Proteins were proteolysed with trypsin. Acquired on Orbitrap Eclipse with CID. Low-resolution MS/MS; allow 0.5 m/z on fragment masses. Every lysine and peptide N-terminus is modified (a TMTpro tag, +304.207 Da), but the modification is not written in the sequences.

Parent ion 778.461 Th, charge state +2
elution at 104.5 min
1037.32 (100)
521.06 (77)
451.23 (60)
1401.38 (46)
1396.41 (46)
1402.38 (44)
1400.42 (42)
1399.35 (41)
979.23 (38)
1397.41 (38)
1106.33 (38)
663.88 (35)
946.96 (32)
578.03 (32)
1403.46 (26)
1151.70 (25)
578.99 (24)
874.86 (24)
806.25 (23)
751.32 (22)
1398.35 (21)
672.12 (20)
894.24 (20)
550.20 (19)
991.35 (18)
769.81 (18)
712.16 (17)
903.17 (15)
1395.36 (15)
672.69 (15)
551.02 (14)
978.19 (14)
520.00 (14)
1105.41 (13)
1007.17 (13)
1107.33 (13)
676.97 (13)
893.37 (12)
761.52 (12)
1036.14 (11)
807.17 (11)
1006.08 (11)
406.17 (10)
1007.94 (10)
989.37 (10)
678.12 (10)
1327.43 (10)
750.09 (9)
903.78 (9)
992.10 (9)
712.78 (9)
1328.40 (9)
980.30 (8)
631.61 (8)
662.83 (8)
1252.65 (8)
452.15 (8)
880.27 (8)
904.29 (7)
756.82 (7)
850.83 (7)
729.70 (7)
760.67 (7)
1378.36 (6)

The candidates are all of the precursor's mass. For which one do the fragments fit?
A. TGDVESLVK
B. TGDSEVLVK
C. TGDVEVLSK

A fits best. Series b and y, matched ions: 12 for A, 9 for B and 8 for C.

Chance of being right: 99%
Peak annotations:
mz,ion
406.17,b1
451.23,y1
452.15,y1 13C
550.20,y2 or a3
578.03,b3
806.25,b5
807.17,b5 13C
893.37,b6
1105.41,b8